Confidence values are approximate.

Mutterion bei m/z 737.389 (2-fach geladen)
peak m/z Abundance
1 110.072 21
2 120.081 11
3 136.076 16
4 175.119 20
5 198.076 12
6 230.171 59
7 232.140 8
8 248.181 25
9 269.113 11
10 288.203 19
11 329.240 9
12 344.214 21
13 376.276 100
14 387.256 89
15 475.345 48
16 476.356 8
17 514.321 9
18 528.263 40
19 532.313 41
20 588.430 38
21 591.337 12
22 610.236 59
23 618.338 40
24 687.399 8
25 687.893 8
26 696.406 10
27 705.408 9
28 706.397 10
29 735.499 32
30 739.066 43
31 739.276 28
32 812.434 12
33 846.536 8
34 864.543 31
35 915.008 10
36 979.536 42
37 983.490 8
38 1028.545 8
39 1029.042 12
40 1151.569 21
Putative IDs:
* (+229.16)-NC(+47.98)DEFLVK(+229.16) | 90%
Backbone bonds with an ion: 6 of 7
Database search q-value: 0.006
From protein: Cytoplasmic aconitate hydratase (Aco1, Q63270)
Position in protein: 49-56
Observed mass: 1472.763 Da
Residues whose order the peaks leave open: C2-D3
Fragment assignments: 120.081 -> imm. F, 230.171 -> intact tag, 344.214 -> b1+, 376.276 -> y1+, 475.345 -> y2+, 588.430 -> y3+, 610.236 -> b3+, 735.499 -> y4+, 739.276 -> b4+, 846.536 -> y5-H2O+, 864.543 -> y5+

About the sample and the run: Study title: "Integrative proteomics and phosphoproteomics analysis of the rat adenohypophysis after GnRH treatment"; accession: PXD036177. The sample under study is from Rattus norvegicus. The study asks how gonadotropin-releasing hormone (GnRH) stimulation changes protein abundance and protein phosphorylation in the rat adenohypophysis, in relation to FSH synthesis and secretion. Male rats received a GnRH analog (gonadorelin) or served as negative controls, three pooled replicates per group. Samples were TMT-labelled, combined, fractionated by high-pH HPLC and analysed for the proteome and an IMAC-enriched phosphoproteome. Recorded for this sample: material: adenohypophysis; multiplexed conditions: negative control and GnRH (gonadorelin) treated. Enzyme: trypsin. Which instrument and fragmentation? Q Exactive HF and HCD.